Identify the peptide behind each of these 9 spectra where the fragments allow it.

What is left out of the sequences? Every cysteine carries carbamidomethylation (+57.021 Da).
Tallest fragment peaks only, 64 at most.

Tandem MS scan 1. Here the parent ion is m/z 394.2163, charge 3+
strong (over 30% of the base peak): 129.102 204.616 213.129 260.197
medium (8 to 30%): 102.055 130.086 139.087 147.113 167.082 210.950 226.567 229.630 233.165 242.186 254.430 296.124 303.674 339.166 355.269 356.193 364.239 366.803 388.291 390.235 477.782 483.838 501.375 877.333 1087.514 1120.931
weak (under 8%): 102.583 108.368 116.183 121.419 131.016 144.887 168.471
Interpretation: KTGS[Phospho]PEIKLK
Certainty: likely
Also possible: KT[Phospho]GSPEIKLK, unlikely
Positional isomers that this scan does not fully resolve.
Peak labels for the leading candidate:
ion	m/z
imm(E)	102.055
y(1)-H2O	129.102
y(1)-NH3	130.086
y(1)	147.113
y(2)-H2O	242.186
y(2)	260.197
IKL internal	355.269
b(4)-H3PO4	356.193
y(6)++	364.239
y(3)	388.291
y(9)-H3PO4++	477.782
y(4)	501.375

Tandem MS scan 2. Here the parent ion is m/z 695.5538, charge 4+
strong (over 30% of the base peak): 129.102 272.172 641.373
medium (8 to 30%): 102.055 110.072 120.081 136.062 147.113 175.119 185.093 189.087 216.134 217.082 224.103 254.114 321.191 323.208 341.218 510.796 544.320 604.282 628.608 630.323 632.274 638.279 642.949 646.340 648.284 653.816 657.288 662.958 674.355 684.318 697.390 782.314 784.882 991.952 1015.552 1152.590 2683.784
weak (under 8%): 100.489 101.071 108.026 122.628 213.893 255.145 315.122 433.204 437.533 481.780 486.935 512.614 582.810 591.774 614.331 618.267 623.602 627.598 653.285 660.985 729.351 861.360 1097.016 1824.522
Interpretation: no peptide assigned

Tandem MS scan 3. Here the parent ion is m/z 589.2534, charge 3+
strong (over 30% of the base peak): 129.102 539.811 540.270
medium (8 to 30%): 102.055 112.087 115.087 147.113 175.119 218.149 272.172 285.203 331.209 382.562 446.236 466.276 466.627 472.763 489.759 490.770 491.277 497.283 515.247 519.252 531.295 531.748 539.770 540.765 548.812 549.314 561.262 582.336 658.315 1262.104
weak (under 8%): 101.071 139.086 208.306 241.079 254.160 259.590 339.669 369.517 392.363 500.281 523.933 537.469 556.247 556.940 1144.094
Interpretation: unidentified

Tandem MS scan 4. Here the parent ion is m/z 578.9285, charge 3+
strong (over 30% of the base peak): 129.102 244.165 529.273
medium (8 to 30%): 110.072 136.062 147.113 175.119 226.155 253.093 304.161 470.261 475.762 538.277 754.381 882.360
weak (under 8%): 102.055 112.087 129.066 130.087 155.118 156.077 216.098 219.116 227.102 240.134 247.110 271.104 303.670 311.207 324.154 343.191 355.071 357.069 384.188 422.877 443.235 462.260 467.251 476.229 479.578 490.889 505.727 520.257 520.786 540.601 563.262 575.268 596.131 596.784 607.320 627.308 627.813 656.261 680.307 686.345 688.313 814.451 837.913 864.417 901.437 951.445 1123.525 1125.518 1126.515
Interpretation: NS[Phospho]SIKSSSGAEHPEPK
Certainty: likely
Also possible: NSS[Phospho]IKSSSGAEHPEPK, unlikely
Positional isomers that this scan does not fully resolve.
Peak labels for the leading candidate:
ion	m/z
imm(E)	102.055
imm(H)	110.072
y(1)-H2O	129.102
y(1)-NH3	130.087
y(1)	147.113
SGA internal	216.098
y(2)-H2O	226.155
y(2)	244.165
b(3)-H3PO4	271.104
y(5)++	304.161
PEP internal	324.154
b(4)-H3PO4	384.188
y(4)	470.261
y(9)++	476.229
y(11)++	563.262
y(5)	607.320
y(12)++	627.308
y(12)++ 13C	627.813
b(7)-H3PO4	686.345
y(8)	864.417
b(10)-H3PO4	901.437
y(9)	951.445
y(11)	1125.518
y(11) 13C	1126.515

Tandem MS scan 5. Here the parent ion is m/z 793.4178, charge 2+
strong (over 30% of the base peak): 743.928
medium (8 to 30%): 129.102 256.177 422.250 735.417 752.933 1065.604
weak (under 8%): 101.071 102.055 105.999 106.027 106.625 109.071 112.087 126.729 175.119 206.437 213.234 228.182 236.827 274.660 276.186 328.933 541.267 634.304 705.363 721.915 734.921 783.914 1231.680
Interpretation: unassigned

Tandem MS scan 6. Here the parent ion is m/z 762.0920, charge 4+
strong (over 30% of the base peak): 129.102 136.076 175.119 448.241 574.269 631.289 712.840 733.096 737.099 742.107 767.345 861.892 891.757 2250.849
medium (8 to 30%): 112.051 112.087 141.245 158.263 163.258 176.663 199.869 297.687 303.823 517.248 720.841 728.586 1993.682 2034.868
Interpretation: unknown

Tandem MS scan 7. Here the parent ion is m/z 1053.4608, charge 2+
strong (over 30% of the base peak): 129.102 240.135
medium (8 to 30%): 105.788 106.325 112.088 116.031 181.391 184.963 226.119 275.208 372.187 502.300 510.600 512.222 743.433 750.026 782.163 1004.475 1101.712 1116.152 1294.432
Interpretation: no confident match

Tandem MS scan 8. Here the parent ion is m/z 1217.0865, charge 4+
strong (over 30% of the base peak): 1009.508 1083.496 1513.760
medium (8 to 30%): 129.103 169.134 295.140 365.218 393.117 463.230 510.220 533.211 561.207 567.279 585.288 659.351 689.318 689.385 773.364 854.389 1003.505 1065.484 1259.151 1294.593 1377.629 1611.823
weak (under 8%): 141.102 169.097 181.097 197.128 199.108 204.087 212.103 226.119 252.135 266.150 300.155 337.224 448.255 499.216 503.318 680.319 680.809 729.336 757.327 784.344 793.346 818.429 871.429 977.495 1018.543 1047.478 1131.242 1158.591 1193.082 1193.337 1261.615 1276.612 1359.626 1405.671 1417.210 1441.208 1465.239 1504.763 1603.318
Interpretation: no reliable match

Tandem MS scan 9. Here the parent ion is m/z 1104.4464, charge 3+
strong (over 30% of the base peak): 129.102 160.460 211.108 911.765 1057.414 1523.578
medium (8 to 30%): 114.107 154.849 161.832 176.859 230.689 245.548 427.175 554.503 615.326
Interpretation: none found

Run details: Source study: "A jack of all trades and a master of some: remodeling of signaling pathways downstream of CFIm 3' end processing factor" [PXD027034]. Sample origin: Homo sapiens. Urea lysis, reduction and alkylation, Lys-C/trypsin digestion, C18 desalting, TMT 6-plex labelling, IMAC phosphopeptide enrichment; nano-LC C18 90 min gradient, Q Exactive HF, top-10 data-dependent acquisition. The instrument used was Q Exactive HF.